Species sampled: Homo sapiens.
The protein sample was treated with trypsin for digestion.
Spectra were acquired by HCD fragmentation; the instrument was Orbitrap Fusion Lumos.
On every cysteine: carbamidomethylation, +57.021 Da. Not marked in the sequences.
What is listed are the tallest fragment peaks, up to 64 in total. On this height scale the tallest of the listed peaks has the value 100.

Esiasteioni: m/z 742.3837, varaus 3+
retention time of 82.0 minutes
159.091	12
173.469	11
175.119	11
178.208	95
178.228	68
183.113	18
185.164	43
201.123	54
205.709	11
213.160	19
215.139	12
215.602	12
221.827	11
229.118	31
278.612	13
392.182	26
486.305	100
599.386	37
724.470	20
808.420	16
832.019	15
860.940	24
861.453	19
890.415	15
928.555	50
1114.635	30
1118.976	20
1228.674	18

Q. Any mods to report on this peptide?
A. Affirmative: a diglycine remnant of ubiquitin on K13.

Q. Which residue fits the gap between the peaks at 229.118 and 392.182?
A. The match is tyrosine (Y): gap 163.064, residue mass 163.063.

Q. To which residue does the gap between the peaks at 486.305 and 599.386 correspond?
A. Measured gap 113.081 versus residue mass 113.084: a match to leucine or isoleucine (L/I).

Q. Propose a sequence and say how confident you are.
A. EVYLSGSFNNWSK(+114.04)LPLTR, confident

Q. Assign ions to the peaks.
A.
mz,ion
159.091,imm. W
175.119,y(1)
201.123,a(2)
215.139,internal LT
229.118,b(2)
392.182,b(3)
486.305,y(4)
599.386,y(5)
808.420,y(13)-H2O++
860.940,y(14)++
928.555,y(7)
1114.635,y(8)
1228.674,y(9)

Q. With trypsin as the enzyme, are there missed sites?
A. It has none.

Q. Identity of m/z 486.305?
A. The annotation at m/z 486.305 is y(4), which stands for the last 4 residues (PLTR), charge 1+.